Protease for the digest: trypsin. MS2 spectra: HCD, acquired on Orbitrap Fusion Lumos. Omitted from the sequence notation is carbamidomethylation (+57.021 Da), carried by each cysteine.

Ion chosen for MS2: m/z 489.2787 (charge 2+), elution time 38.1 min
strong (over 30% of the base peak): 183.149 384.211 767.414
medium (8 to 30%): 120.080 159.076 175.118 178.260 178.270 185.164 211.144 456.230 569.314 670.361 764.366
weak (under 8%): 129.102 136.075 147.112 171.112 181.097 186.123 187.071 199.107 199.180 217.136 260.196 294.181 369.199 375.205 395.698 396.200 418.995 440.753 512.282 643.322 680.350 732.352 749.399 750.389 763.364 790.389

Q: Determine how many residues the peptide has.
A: Residues: 9.

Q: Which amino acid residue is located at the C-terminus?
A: Arginine, written R.

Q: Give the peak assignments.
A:
175.118  y1
369.199  y3
456.230  y4
569.314  y5
670.361  y6
767.414  y7
384.211  y7(2+)
440.753  y8(2+)
211.144  b2
749.399  y7-H2O
750.389  y7-NH3
375.205  y7-H2O(2+)
183.149  a2
171.112  internal PT-CO
181.097  internal PT-H2O
199.107  internal PT

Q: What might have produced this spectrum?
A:
1) PLPTISGHR | almost certain, 99%

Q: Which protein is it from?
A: Microtubule associated protein 1A (MAP1A, A0A096NSP2, Papio anubis), residues 513 to 521.

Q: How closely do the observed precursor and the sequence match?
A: Error -2.6 ppm vs. calculated m/z 489.2800.

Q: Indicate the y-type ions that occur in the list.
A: y1, y3, y4, y5, y6, y7 and y8.

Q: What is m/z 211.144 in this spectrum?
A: m/z 211.144 represents b2, namely the first 2 residues (PL), charge 1+.